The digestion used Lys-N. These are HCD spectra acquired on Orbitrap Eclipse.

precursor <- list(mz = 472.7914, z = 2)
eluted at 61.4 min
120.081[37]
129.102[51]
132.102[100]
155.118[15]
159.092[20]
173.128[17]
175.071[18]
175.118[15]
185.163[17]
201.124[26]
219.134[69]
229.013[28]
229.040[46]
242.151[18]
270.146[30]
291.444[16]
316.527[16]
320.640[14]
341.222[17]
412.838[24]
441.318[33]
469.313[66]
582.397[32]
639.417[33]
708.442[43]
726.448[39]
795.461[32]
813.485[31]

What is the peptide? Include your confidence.
* KGALVLGSSL (99%)

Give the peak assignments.
132.102 = y1; 219.134 = y2; 469.313 = b5; 708.442 = b8-H2O; 726.448 = b8; 639.417 = b7; 441.318 = a5; 582.397 = b6; 813.485 = b9; 201.124 = y2-H2O; 175.071 = internal SS; 242.151 = internal GAL

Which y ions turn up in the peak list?
y1 and y2.

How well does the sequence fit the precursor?
Using the theoretical m/z of 472.7924, one obtains an error of -2.1 ppm.

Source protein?
Glycogenin-1 (GYG1, P46976), residues 17 to 26.